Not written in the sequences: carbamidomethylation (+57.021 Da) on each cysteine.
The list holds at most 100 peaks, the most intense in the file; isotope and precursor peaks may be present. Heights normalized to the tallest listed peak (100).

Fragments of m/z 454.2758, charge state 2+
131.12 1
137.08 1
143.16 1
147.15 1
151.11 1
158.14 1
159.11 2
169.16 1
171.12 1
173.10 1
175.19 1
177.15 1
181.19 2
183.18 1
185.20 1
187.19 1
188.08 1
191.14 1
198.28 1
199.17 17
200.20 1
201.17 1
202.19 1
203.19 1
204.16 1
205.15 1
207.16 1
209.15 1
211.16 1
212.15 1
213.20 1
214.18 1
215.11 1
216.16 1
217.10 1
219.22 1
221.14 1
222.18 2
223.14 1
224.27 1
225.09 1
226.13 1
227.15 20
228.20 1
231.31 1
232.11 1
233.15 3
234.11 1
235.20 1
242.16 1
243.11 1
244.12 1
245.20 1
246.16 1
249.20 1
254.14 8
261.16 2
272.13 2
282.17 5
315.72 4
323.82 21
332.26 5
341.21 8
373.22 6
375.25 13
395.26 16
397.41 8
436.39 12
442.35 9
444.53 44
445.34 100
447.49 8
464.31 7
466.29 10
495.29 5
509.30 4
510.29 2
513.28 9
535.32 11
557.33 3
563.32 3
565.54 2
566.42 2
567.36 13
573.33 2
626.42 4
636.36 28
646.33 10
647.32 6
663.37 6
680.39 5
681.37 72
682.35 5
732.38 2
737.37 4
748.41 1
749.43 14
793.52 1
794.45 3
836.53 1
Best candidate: ASITALEAK(+4) (90%)
PTMs: a SILAC label on K9; Monoisotopic mass: 906.5324 Da; Matched intensity: 34%; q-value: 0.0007; Source protein: Myosin-9 (MYH9, P35579); Taxon: Homo sapiens; Residues the ladder does not order: A1-S2, A8-K9
What each peak is: 445.34 = precursor-H2O^2+ | 636.36 = y6 | 749.43 = y7 | 375.25 = y7^2+ | 535.32 = y5 | 254.14 = b3-H2O | 464.31 = y4 | 373.22 = b4 | 557.33 = b6 | 159.11 = b2 | 222.18 = y2 | 272.13 = b3

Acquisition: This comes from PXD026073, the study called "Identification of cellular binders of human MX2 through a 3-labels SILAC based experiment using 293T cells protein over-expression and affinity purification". The sample comes from Homo sapiens. The sample: strain: 293T; material: cell lysate; extract: streptavidin affinity purification. The peptides result from digestion with trypsin. The data come from LTQ Orbitrap Velos. Expect fragment mass errors of up to 0.5 m/z.